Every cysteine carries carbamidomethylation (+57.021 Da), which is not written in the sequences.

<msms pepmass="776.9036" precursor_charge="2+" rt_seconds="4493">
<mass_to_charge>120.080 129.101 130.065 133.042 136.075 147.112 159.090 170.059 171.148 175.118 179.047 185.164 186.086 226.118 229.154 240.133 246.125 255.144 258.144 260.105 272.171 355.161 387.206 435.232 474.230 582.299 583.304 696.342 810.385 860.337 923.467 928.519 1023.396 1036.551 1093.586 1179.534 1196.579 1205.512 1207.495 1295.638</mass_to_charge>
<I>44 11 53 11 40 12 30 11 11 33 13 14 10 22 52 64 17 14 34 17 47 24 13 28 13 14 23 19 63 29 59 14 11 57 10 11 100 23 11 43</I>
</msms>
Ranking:
1) ASVVCLLNNFYPR (confidence 0.99)
Elemental formula: C70H109N19O19S | Precursor error: +3.8 ppm | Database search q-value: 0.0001 | Order not shown by the fragments: A1-V3
Interpreted peaks:
- 120.080: F immonium
- 133.042: C(cam) immonium
- 136.075: Y immonium
- 175.118: y1
- 240.133: b3-H2O
- 255.144: y2-NH3
- 258.144: b3
- 260.105: int(VC)
- 272.171: y2
- 387.206: int(CLL)
- 435.232: y3
- 582.299: y4
- 696.342: y5
- 810.385: y6
- 923.467: y7
- 1036.551: y8
- 1196.579: y9
- 1295.638: y10

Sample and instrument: Sample source (organism): Homo sapiens. Sample conditions: material: saliva. Peptides were produced with trypsin as the protease. The fragmentation method was HCD, and the measurements were made on Q Exactive.